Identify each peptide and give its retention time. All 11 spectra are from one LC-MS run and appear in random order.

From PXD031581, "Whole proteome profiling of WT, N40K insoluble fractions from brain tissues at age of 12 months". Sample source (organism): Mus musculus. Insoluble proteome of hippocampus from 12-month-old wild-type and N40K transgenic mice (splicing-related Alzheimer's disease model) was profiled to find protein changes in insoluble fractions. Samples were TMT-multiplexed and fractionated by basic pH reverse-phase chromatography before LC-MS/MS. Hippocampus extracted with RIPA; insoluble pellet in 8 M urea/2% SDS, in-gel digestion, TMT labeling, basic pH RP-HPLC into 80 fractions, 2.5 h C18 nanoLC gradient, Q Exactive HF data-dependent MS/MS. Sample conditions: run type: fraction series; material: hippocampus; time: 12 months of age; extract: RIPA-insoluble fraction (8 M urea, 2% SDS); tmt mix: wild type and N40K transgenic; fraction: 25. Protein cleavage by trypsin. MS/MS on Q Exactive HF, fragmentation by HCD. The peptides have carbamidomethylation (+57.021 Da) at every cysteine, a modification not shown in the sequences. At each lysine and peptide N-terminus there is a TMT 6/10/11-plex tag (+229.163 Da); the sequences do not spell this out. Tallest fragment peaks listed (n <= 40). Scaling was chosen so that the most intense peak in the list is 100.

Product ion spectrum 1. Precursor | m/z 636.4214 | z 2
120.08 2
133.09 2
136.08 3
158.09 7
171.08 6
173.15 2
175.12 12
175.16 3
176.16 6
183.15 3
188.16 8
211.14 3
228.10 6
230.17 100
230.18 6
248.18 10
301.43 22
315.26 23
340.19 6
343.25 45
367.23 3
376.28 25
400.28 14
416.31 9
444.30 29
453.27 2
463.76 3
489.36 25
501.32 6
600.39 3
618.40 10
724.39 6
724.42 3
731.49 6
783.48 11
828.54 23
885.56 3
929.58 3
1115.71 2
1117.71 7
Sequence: LTPLELK [99%]
Peak identities: 183.15 int(PL-CO); 211.14 int(PL); 230.17 cleaved tag; 315.26 a1; 340.19 int(PLE); 343.25 b1; 376.28 y1; 416.31 a2; 444.30 b2; 453.27 int(PLEL); 489.36 y2; 600.39 y3-H2O; 618.40 y3; 731.49 y4; 783.48 b5; 828.54 y5; 929.58 y6
RT: 79.5 min

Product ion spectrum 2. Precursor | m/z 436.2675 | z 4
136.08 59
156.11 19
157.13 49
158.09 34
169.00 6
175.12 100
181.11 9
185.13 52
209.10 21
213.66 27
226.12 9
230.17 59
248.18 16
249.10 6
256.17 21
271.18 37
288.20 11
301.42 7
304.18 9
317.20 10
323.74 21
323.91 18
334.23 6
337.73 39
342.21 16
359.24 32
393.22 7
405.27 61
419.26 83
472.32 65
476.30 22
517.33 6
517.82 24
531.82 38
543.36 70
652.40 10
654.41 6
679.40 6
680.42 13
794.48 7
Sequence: SKYPQHALALR [99%]
Peak identities: 136.08 Imm-Y; 157.13 int(AL-CO); 158.09 y1-NH3; 175.12 y1; 181.11 int(HA-CO); 185.13 int(AL); 209.10 int(HA); 226.12 int(PQ); 230.17 cleaved tag; 256.17 int(ALA); 271.18 y2-NH3; 288.20 y2; 317.20 b1; 337.73 b2^2+; 342.21 y3-NH3; 359.24 y3; 393.22 int(HALA); 419.26 b3^2+; 472.32 y4; 531.82 b5^2+; 543.36 y5; 680.42 y6
RT: 33.1 min

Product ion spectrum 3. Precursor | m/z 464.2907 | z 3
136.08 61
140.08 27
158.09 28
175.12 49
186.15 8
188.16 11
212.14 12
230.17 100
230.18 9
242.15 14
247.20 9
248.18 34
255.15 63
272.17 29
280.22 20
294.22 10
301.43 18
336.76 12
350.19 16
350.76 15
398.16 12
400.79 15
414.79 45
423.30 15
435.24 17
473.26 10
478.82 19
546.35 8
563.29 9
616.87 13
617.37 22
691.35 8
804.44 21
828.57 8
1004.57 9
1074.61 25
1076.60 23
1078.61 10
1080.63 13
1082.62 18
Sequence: KLQQYPR [99%]
Peak identities: 136.08 Imm-Y; 158.09 y1-NH3; 175.12 y1; 230.17 cleaved tag; 242.15 int(LQ); 255.15 y2-NH3; 272.17 y2; 294.22 b1^2+; 350.76 b2^2+; 414.79 b3^2+; 435.24 y3; 478.82 b4^2+; 563.29 y4; 691.35 y5; 804.44 y6; 828.57 b3
RT: 25.6 min

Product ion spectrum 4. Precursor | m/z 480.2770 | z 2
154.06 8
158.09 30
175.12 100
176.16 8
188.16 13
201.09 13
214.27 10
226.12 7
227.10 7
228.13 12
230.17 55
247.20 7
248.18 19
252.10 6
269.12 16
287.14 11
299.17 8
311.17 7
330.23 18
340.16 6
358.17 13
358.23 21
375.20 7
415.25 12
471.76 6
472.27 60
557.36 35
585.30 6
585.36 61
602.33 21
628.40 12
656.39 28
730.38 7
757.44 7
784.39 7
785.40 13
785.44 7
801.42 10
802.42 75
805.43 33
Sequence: QGGLAER [98%]
Peak identities: 158.09 y1-NH3; 175.12 y1; 201.09 int(AE); 228.13 int(GGL); 230.17 cleaved tag; 287.14 y2-NH3; 299.17 int(GGLA); 330.23 a1; 358.17 y3-NH3; 358.23 b1; 375.20 y3; 415.25 b2; 471.76 precursor-NH3^2+; 472.27 b3; 557.36 a4; 585.30 y6-NH3; 585.36 b4; 602.33 y6; 628.40 a5; 656.39 b5; 757.44 a6; 785.44 b6
RT: 17.2 min

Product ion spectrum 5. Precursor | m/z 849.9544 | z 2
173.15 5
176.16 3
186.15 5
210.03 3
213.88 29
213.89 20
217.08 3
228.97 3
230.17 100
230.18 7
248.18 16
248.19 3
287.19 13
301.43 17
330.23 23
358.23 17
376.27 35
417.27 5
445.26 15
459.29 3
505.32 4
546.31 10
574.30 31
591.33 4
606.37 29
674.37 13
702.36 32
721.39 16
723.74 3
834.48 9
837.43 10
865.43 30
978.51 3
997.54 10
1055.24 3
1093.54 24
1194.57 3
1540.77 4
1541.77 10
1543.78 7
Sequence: GASEQYIDTEK [99%]
Peak identities: 217.08 int(SE); 230.17 cleaved tag; 287.19 b1; 330.23 a2; 358.23 b2; 376.27 y1; 417.27 a3; 445.26 b3; 505.32 y2; 546.31 a4; 574.30 b4; 606.37 y3; 674.37 a5; 702.36 b5; 721.39 y4; 834.48 y5; 837.43 a6; 865.43 b6; 978.51 b7; 997.54 y6; 1093.54 b8; 1194.57 b9
RT: 37.0 min

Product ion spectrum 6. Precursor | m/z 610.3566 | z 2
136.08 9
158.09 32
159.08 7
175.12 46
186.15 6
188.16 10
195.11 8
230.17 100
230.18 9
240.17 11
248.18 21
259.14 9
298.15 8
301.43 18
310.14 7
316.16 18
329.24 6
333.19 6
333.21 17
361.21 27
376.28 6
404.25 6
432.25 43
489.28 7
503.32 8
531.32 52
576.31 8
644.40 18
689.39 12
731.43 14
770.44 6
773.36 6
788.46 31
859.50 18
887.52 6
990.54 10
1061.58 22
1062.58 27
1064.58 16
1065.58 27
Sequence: MAVISGVGTR [99%]
Peak identities: 158.09 y1-NH3; 159.08 int(GT); 175.12 y1; 230.17 cleaved tag; 259.14 y2-NH3; 316.16 y3-NH3; 333.19 y3; 333.21 a1; 361.21 b1; 404.25 a2; 432.25 b2; 489.28 y5; 503.32 a3; 531.32 b3; 576.31 y6; 644.40 b4; 689.39 y7; 731.43 b5; 770.44 b6-H2O; 788.46 b6; 859.50 y9; 887.52 b7
RT: 47.4 min

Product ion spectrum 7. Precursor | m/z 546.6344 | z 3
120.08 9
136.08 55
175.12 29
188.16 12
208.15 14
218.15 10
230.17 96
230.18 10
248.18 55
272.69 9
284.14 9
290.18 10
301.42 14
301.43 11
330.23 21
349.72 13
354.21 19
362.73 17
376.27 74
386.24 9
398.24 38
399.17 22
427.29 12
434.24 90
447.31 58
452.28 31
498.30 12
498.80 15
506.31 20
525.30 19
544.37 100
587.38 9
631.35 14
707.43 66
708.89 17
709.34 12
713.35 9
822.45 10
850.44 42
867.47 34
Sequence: M[Oxidation]RPWDYPAK [99%]
Peak identities: 136.08 Imm-Y; 230.17 cleaved tag; 272.69 y3^2+; 376.27 y1; 399.17 int(PWD); 447.31 y2; 525.30 precursor-CH4SO^3+; 544.37 y3; 631.35 y8^2+; 707.43 y4; 822.45 y5; 867.47 b5-CH4SO
RT: 39.9 min

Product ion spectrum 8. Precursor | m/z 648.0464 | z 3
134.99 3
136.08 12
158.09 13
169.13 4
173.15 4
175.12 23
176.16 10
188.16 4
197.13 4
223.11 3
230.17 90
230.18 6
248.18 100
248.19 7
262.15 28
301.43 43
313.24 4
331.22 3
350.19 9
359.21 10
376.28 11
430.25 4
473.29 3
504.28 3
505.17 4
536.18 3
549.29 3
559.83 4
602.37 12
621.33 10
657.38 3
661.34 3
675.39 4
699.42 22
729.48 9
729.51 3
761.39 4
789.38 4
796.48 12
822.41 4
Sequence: EATEEKPPPEK [90%]
Peak identities: 230.17 cleaved tag; 331.22 a1; 359.21 b1; 376.28 y1; 430.25 b2; 602.37 y3; 699.42 y4; 761.39 a5; 789.38 b5; 796.48 y5
RT: 27.8 min

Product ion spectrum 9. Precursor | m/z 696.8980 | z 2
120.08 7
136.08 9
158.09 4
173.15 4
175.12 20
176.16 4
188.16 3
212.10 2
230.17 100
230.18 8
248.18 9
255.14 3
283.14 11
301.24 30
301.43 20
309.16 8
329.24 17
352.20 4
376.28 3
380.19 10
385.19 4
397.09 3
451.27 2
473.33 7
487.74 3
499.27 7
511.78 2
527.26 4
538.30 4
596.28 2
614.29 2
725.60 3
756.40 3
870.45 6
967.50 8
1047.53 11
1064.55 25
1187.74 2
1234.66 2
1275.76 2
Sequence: VPPNAFSYLR [99%]
Peak identities: 120.08 Imm-F; 136.08 Imm-Y; 158.09 y1-NH3; 175.12 y1; 230.17 cleaved tag; 283.14 int(PNA); 301.24 a1; 309.16 int(PPN); 329.24 b1; 380.19 int(PPNA); 451.27 y3; 527.26 int(PPNAF); 538.30 y4; 614.29 int(PPNAFS); 756.40 y6; 870.45 y7; 967.50 y8; 1047.53 y9-NH3; 1064.55 y9
RT: 79.3 min

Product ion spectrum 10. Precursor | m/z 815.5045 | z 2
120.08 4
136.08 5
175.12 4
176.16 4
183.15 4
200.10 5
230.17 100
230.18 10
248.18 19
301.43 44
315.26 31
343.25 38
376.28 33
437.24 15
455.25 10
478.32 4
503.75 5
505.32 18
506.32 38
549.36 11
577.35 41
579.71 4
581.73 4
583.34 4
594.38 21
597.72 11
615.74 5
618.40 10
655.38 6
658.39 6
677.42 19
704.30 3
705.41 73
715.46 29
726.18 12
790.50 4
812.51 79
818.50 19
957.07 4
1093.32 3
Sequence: LYAQIPPIEK [99%]
Peak identities: 136.08 Imm-Y; 200.10 int(AQ); 230.17 cleaved tag; 315.26 a1; 343.25 b1; 376.28 y1; 437.24 int(PPIE); 478.32 a2; 505.32 y2; 506.32 b2; 549.36 a3; 577.35 b3; 618.40 y3; 677.42 a4; 705.41 b4; 715.46 y4; 790.50 a5; 812.51 y5; 818.50 b5
RT: 84.6 min

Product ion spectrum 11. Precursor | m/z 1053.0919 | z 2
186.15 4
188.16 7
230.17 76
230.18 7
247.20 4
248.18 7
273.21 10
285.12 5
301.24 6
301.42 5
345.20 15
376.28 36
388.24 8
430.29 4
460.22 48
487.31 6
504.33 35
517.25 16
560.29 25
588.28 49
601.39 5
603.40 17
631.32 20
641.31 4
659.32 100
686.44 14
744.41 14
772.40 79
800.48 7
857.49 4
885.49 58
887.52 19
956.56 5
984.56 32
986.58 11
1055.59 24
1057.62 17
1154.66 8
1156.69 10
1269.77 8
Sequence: DDGAAILVAVSNM[Oxidation]VQK [99%]
Peak identities: 230.17 cleaved tag; 345.20 b1; 376.28 y1; 460.22 b2; 487.31 y2-NH3; 504.33 y2; 517.25 b3; 560.29 a4; 588.28 b4; 603.40 y3; 631.32 a5; 641.31 b5-H2O; 659.32 b5; 686.44 y4-CH4SO; 744.41 a6; 772.40 b6; 800.48 y5-CH4SO; 857.49 a7; 885.49 b7; 887.52 y6-CH4SO; 956.56 a8; 984.56 b8; 986.58 y7-CH4SO; 1055.59 b9; 1057.62 y8-CH4SO; 1154.66 b10; 1156.69 y9-CH4SO; 1269.77 y10-CH4SO
RT: 91.2 min